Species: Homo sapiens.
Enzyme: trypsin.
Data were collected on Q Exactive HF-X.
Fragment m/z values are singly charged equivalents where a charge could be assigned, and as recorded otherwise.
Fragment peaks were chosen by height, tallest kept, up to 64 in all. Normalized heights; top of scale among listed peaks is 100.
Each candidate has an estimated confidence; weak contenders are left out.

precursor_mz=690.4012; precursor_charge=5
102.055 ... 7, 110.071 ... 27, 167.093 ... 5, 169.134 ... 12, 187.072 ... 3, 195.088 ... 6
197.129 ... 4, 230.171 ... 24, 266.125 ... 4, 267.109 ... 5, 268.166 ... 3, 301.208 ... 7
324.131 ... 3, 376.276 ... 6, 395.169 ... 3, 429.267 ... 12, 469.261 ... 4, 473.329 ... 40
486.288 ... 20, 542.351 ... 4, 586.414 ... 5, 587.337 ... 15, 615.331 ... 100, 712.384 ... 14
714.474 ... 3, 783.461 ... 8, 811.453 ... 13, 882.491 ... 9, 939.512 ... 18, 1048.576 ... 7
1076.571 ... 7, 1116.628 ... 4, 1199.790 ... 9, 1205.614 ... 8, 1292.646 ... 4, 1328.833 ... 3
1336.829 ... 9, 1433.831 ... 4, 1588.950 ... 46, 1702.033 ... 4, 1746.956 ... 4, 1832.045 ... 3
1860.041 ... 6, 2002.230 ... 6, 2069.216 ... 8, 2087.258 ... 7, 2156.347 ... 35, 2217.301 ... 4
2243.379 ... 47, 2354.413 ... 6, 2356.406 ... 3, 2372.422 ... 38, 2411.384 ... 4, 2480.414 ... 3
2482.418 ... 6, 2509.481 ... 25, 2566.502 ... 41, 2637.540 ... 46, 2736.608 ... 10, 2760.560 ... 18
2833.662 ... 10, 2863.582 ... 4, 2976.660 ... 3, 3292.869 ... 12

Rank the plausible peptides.
[+229.1629]-AQGEPVAGHESPK[+229.1629]IPYEK[+229.1629]QQLPK[+229.1629], probability 0.99

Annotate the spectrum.
mz,ion
615.331,b4
2243.379,y13
2637.540,y17
1588.950,y9
2566.502,y16
473.329,y2
2372.422,y14
2156.347,y12
110.071,immonium H
2509.481,y15
230.171,whole tag
486.288,b3
939.512,b8
587.337,a4
712.384,b5
811.453,b6
429.267,b2
169.134,internal PV-CO
2833.662,y19
2736.608,y18
1199.790,y6
882.491,b7
1205.614,b10
783.461,a6
102.055,immonium E
1076.571,b9
301.208,b1
1048.576,a9
195.088,internal GH
2354.413,y14-H2O
376.276,y1
1860.041,b14
267.109,internal HE
586.414,y3
167.093,internal GH-CO
266.125,internal AGH
1746.956,b13
197.129,internal PV
469.261,b3-NH3
1702.033,y10
1292.646,b11
542.351,internal SPK[+229.1629]
324.131,internal GHE
1328.833,y7
395.169,internal AGHE
187.072,internal GE
1832.045,a14
268.166,internal PVA
714.474,y4

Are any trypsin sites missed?
The peptide has 2, after K13 and K18.

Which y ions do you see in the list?
y1, y2, y3, y4, y6, y7, y9, y10, y12, y13, y14, y15, y16, y17, y18 and y19.

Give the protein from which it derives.
Protein transport protein Sec31A (SEC31A, O94979), residues 789 to 811.

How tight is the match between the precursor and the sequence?
Referenced to the computed m/z of 690.4012, the error is 0.0 ppm.